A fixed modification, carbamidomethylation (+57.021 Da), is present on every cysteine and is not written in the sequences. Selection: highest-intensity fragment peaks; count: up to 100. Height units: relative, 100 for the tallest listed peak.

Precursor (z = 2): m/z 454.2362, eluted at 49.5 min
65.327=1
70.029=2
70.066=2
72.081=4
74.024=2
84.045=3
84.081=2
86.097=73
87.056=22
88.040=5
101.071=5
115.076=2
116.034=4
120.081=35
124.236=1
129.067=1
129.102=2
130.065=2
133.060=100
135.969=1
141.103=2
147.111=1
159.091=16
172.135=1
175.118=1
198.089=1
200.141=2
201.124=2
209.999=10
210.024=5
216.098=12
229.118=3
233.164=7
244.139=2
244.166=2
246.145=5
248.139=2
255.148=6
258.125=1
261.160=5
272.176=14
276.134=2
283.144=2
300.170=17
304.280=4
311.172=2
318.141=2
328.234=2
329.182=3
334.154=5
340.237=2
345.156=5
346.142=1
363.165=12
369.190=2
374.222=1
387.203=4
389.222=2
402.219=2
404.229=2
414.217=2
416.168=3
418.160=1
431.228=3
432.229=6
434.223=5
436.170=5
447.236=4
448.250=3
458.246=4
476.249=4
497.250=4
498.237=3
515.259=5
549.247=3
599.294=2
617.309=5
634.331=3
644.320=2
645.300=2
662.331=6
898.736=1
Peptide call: WLSQFLN
Certainty: 0.95
Mods: none | Formula: C44H62N10O11 | Theoretical neutral mass: 906.4600 Da | Precursor mass error: -2.3 ppm | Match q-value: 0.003 | Protein's organism: Toxoplasma gondii | Neutral mass: 906.458 Da
Marked peaks: immonium Q-NH3 (84.045) | immonium L/I (86.097) | immonium N (87.056) | immonium Q (101.071) | y1-NH3 (116.034) | immonium F (120.081) | y1 (133.060) | immonium W (159.091) | internal SQ-H2O (198.089) | internal LS (201.124) | internal SQ (216.098) | y2-NH3 (229.118) | internal FL-CO (233.164) | y2 (246.145) | internal QF-CO (248.139) | internal FL (261.160) | a2 (272.176) | internal QF (276.134) | b2 (300.170) | internal LSQ-H2O (311.172) | internal LSQ (329.182) | internal SQF-H2O (345.156) | internal SQF (363.165) | b3-H2O (369.190) | b3 (387.203) | internal LSQF (476.249) | b4-H2O (497.250) | b4-NH3 (498.237) | b4 (515.259) | a5 (634.331) | b5-H2O (644.320) | b5-NH3 (645.300) | b5 (662.331)

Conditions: Material from Toxoplasma gondii GT1 was analysed. Sample details: material: tachyzoites. Digestion: trypsin. What were the spectra measured on? Q Exactive.